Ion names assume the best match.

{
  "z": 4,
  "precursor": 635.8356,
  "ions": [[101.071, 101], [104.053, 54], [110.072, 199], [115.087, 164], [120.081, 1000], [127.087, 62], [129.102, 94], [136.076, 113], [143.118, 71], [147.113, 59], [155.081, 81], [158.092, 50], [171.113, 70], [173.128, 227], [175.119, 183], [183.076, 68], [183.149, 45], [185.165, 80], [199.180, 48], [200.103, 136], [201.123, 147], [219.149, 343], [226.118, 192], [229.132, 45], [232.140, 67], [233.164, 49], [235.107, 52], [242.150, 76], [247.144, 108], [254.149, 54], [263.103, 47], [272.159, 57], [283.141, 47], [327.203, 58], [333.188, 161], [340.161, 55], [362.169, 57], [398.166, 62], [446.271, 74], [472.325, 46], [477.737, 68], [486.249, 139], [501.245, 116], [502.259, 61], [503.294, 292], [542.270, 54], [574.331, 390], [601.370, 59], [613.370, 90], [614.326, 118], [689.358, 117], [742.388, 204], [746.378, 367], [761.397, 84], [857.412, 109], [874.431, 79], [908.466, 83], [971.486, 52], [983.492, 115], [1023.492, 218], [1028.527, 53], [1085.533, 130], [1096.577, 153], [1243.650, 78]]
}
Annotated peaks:
  175.119 y1
  232.140 y2
  333.188 y3
  446.271 y4
  503.294 y5
  574.331 y6
  689.358 y7
  746.378 y8
  874.431 y9
  971.486 y10
  486.249 y10²⁺
  1085.533 y12
  201.123 b2
  501.245 b4
  614.326 b5
  742.388 b6
  983.492 b9
  1096.577 b10
  1243.650 b11
  158.092 y1-NH3
  857.412 y9-NH3
  477.737 y10-NH3²⁺
  908.466 b8-H2O
  173.128 a2
  127.087 int GP-CO
  143.118 int GL-CO
  155.081 int GP
  171.113 int GL
  219.149 int FV-CO
  226.118 int QP
  242.150 int IQ
  247.144 int FV
  254.149 int GLT-H2O
  272.159 int GLT
  283.141 int GPQ
  327.203 int VIGG
  340.161 int GGPQ
  398.166 int PQGD
  542.270 int YHIQ
  101.071 immonium Q
  110.072 immonium H
  120.081 immonium F
  136.076 immonium Y
Putative IDs:
  TVYHIQPSGLFVIGGPQGDAGLTGR (confident, 99%)
Calculated mass: 2539.3183 Da
Mass error: -2.0 ppm
Explained intensity: 80%
Taxon: Neurospora crassa
Precursor neutral mass: 2539.313 Da
Residues the ladder does not order: T1-V2, Y3-H4, P7-G9, V12-I13

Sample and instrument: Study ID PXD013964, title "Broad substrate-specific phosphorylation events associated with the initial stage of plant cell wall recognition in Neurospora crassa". This sample is of Neurospora crassa origin. Sample details: strain: FGSC 2489; genotype: wild type; medium: Vogel's salts, pre-grown on 2% sucrose; treatment: glucomannodextrins; dose: 2 mM; time: 2 minute. Peptides were generated by digestion with trypsin. Spectra were acquired on Q Exactive.